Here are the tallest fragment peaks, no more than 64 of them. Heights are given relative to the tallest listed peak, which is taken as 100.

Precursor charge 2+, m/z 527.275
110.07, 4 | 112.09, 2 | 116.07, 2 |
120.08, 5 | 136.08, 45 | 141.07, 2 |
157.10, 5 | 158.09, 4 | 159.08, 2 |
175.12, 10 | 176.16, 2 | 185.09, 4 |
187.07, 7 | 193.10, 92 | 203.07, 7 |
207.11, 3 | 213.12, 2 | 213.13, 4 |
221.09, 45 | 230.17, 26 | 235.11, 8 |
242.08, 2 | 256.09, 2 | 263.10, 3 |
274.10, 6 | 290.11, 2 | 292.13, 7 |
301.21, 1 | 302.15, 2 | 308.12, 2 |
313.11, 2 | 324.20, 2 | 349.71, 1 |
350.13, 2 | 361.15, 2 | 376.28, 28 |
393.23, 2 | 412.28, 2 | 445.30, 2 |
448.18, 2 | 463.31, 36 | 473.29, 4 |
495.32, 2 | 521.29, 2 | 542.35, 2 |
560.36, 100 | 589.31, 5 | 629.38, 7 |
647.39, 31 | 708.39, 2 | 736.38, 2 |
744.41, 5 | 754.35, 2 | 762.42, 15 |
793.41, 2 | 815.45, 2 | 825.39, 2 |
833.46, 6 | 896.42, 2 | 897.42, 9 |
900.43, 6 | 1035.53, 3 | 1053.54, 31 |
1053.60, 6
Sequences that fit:
  GYADSPSK[TMT6plex] - 99%
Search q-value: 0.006
Source protein: Adenylyl cyclase-associated protein 1 (CAP1, Q01518)
Precursor neutral mass: 1052.535 Da
Residues whose order the peaks leave open: G1-Y2
Interpreted peaks:
m/z 136.08: imm Y
m/z 157.10: internal SP-CO
m/z 159.08: internal AD-CO
m/z 185.09: internal SP
m/z 187.07: internal AD
m/z 193.10: a2
m/z 203.07: internal DS
m/z 207.11: internal YA-CO
m/z 221.09: b2
m/z 230.17: tag ion
m/z 235.11: internal YA
m/z 256.09: internal ADS-H2O
m/z 274.10: internal ADS
m/z 292.13: b3
m/z 324.20: y4^2
m/z 350.13: internal YAD
m/z 376.28: y1
m/z 445.30: y2-H2O
m/z 463.31: y2
m/z 542.35: y3-H2O
m/z 560.36: y3
m/z 629.38: y4-H2O
m/z 647.39: y4
m/z 744.41: y5-H2O
m/z 762.42: y5
m/z 815.45: y6-H2O
m/z 833.46: y6
m/z 1053.54: precursor

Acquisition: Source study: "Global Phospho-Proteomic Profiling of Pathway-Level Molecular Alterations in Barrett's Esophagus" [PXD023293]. Taxonomy: Homo sapiens. Experimental condition: material: esophageal biopsy; multiplexed: Barrett's esophagus, paired adjacent normal and non-Barrett's control biopsies. Digest: trypsin. Instrument = Q Exactive HF-X. Where isotope peaks gave a fragment's charge, it was converted to its singly charged m/z.